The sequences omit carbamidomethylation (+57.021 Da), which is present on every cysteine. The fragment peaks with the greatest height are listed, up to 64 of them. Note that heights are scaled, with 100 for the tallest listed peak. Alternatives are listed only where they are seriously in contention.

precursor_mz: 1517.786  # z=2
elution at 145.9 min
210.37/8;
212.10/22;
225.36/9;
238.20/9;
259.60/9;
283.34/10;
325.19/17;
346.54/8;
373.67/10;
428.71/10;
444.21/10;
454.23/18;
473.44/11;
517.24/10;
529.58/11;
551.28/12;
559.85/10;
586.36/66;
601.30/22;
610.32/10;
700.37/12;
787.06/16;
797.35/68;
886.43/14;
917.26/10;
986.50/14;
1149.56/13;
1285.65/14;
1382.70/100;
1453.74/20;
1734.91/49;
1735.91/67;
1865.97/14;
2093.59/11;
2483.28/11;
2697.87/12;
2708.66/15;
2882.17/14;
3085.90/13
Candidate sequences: {"LIGDPNLEFVAMPALAPPEVQMDPSLAAK": "good, 90%"}
Formula: C137H220N32O41S2 | Calculated mass: 3033.5555 Da | Share of listed intensity explained: 54% | Backbone bonds with an ion: 7 of 28 | Protein: GTP-binding nuclear protein Ran (ran, A0A8C4GWR3) | Organism: Dicentrarchus labrax | Measured neutral mass: 3033.557 Da | Order not fixed by the main ion series: L1-N6, L7-A11, P13-L15, P18-D23, P24-K29
Peak assignments:
586.36	y6
1285.65	y12
1382.70	y13
1453.74	y14
1734.91	y17
1865.97	y18
610.32	b6
325.19	int PNL
454.23	int PNLE
551.28	int PPEVQ
601.30	int PNLEF
700.37	int PNLEFV
1735.91	y17 13C

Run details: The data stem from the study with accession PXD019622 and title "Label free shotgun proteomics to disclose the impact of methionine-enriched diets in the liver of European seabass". organism=Dicentrarchus labrax. Conditions of this sample: material: liver; time: 85 days of feeding. Enzyme: trypsin. The instrument used was Q Exactive.